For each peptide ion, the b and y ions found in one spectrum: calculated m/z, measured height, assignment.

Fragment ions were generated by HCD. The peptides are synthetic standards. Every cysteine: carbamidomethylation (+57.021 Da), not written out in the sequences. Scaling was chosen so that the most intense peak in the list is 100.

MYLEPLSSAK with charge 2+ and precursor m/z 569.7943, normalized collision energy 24
1007.541 [22.00] = y9
992.476 [0.19] = b9
921.439 [0.10] = b8
844.477 [100.00] = y8
834.407 [0.36] = b7
747.375 [0.49] = b6
731.393 [39.77] = y7
634.291 [0.31] = b5
602.351 [69.04] = y6
537.238 [14.55] = b4
505.298 [0.98] = y5
504.274 [8.65] = y9^2+
422.742 [3.63] = y8^2+
408.195 [22.85] = b3
392.214 [3.05] = y4
366.200 [0.14] = y7^2+
305.182 [1.61] = y3
301.679 [3.52] = y6^2+
295.111 [74.90] = b2
218.150 [0.65] = y2
147.113 [1.44] = y1

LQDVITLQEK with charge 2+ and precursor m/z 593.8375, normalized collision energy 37
1073.584 [4.38] = y9
945.525 [66.65] = y8
830.498 [28.00] = y7
731.430 [65.92] = y6
670.377 [3.99] = b6
618.346 [100.00] = y5
517.298 [61.57] = y4
456.245 [4.88] = b4
404.214 [49.80] = y3
357.177 [82.81] = b3
276.155 [33.72] = y2
242.150 [97.27] = b2
147.113 [17.69] = y1

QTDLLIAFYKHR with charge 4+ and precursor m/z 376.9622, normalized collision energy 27
821.442 [15.97] = y6
750.405 [29.17] = y5
603.336 [53.91] = y4
571.309 [11.64] = b5
524.309 [4.34] = y8^2+
467.767 [59.13] = y7^2+
458.225 [41.92] = b4
440.273 [30.69] = y3
411.224 [100.00] = y6^2+
375.706 [47.95] = y5^2+
345.140 [32.91] = b3
312.180 [29.59] = y7^3+
312.178 [29.59] = y2
302.172 [20.35] = y4^2+
230.114 [9.74] = b2
175.119 [20.43] = y1

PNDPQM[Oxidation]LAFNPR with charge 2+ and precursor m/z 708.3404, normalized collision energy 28
1318.621 [5.94] = y11
1204.578 [17.86] = y10
1144.509 [5.08] = b10
1089.551 [49.24] = y9
1030.466 [4.63] = b9
992.498 [6.37] = y8
883.398 [9.36] = b8
864.440 [14.69] = y7
812.361 [7.22] = b7
717.404 [22.01] = y6
659.814 [8.33] = y11^2+
604.320 [37.55] = y5
602.793 [19.37] = y10^2+
552.241 [8.22] = b5
545.279 [73.00] = y9^2+
533.283 [25.76] = y4
496.753 [3.59] = y8^2+
424.183 [3.74] = b4
386.215 [25.22] = y3
327.130 [100.00] = b3
272.172 [42.65] = y2
212.103 [38.45] = b2
175.119 [5.77] = y1